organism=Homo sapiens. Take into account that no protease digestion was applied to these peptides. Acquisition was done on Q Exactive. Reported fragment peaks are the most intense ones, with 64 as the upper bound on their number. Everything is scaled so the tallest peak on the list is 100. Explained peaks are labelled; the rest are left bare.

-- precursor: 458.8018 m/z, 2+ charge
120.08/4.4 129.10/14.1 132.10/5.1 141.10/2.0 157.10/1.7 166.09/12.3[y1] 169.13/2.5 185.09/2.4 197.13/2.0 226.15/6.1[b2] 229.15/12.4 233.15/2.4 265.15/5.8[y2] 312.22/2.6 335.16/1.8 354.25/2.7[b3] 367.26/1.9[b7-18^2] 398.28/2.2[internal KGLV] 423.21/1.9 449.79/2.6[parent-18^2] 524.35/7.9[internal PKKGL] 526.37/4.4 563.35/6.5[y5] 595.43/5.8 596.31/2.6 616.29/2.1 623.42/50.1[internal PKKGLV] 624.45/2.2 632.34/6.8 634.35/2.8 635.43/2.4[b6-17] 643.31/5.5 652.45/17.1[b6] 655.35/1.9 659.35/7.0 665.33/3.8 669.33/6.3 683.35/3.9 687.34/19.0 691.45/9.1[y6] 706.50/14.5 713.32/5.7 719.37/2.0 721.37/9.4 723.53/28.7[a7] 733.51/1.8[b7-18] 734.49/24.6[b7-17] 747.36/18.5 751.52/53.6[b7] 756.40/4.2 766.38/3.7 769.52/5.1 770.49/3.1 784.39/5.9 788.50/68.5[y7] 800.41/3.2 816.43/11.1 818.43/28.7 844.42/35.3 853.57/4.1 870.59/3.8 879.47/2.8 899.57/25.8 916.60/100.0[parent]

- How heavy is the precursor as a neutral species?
  Take the m/z, subtract 1.00728, multiply what remains by 2, and you get 915.589 Da.

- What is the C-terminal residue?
  Residue: phenylalanine (F).

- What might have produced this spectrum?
  KPKKGLVF
Estimated probability: 0.99

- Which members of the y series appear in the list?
  y1, y2, y5, y6 and y7.